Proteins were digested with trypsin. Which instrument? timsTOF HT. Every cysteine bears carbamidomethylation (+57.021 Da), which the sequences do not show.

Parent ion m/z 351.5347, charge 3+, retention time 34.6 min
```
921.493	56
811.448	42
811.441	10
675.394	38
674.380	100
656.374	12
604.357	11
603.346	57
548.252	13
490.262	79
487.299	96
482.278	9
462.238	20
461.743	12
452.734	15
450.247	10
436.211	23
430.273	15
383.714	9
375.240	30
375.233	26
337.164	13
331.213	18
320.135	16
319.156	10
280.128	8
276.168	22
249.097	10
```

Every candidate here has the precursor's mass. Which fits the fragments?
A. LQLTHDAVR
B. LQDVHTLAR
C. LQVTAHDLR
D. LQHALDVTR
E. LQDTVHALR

Answer: D

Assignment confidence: 99%
Assignments:
276.168: y2+
337.164: int QHA
375.233: y3+
450.247: b4+
461.743: y8-NH3++
490.262: y4+
603.346: y5+
656.374: y6-H2O+
674.380: y6+
811.441: y7+
921.493: y8-H2O+